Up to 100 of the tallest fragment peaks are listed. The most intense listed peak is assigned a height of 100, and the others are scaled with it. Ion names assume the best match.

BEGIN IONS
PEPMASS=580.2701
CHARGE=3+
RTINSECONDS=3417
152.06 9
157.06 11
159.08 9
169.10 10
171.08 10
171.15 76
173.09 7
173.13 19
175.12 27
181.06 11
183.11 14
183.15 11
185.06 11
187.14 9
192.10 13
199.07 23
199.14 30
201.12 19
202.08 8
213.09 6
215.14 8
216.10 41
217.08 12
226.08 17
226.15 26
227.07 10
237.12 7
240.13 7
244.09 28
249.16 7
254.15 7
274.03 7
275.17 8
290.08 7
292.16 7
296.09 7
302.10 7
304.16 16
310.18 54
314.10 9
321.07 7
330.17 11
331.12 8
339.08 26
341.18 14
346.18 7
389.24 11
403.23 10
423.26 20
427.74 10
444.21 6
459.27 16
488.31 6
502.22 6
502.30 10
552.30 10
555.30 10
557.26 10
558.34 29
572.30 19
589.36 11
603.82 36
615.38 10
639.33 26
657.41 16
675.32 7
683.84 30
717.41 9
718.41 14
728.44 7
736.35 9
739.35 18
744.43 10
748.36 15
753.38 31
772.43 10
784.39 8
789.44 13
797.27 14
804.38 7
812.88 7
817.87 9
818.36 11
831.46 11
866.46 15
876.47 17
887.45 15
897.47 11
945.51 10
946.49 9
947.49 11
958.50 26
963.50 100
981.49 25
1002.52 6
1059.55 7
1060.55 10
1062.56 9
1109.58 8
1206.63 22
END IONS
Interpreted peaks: y2 +YK (310.18); y3 +L (423.26); y4 +E (552.30); y5 +S (639.33); y6 +N (753.38); y7 +I (866.46); y8 +D (981.49); y9 +K (1109.58); y9(2+) (555.30); y10 +P (1206.63); y10(2+) (603.82); y11(2+) +C(+57.02) (683.84); y12(2+) +E (748.36); y13(2+) +E (812.88); b2 +NE (244.09); y2-H2O (292.16); y6-NH3 (736.35); y11-NH3(2+) (675.32); y12-H2O(2+) (739.35); b2-H2O (226.08); b2-NH3 (227.07); a2 (216.10); internal-SEL (330.17); internal-NSE (331.12); internal-PKD (341.18); internal-INSE (444.21)
Putative peptide: NEEC(+57.02)PKDINSELYK
Confidence: almost certain
Alternatives: none
Mods: carbamidomethylation on C4 | Formula: C73H115N19O28S | Backbone bonds with an ion: 12 of 13 | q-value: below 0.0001 | Protein: Uncharacterized protein (SPO1037, Q5LUL7) | Protein positions: 309-322 | Species: Ruegeria pomeroyi

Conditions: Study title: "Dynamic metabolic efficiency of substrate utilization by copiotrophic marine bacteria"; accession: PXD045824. Species listed for the study: Alteromonas macleodii and Ruegeria pomeroyi DSS-3. Digestion of the proteins employed trypsin. The instrument was Orbitrap Fusion.